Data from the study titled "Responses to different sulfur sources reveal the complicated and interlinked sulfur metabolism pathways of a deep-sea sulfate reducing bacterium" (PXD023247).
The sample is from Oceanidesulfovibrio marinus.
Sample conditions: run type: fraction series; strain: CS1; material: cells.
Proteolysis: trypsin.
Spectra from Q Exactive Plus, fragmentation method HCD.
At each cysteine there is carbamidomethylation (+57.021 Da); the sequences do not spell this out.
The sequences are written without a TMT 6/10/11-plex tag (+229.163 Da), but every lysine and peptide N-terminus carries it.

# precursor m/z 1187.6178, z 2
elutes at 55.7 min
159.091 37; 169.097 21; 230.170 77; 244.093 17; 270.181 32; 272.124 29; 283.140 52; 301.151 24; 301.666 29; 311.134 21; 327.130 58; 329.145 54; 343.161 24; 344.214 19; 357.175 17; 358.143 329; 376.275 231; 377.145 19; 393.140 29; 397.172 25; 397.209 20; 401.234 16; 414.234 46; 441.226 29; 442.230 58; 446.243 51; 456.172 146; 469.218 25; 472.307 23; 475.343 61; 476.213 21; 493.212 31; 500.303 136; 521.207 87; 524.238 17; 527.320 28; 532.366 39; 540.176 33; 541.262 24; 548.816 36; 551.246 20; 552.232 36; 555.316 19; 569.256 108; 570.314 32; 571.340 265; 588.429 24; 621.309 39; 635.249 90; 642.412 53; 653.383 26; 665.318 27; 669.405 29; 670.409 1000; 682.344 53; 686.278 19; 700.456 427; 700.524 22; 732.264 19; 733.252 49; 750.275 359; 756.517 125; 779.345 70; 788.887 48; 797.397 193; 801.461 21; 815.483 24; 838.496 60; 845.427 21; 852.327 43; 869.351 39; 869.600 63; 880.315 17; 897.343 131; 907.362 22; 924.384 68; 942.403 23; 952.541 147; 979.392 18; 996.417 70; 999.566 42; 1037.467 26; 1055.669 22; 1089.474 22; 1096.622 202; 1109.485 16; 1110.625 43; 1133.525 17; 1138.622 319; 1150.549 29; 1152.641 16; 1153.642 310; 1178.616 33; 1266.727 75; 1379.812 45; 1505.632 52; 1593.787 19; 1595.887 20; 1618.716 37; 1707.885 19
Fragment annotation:
- 376.28: y1
- 475.34: y2
- 588.43: y3
- 756.52: y5
- 869.60: y6
- 1055.67: y8
- 1595.89: y12
- 446.24: b2
- 779.35: b5
- 942.40: b6
- 1089.47: b7
- 1505.63: b11
- 1618.72: b12
- 1178.62: parent-H2O++
- 230.17: intact tag
Sequence: TDMSDYFTEADIPALVK
Confidence in the match: fairly confident
Other candidates: none close
Chemical formula: C101[13C]8H170N20[15N]2O34S
Monoisotopic mass: 2373.2180 Da
Bonds covered: 10 of 16
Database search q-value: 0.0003
From protein: Alcohol dehydrogenase (DQK91_04400, A0A6P1ZLB7)
Position in protein: 352-368
Species: Oceanidesulfovibrio marinus
Neutral mass: 2373.221 Da
Order not shown by the fragments: T1-D2, M3-D5, T8-E9, A10-D11, P13-A14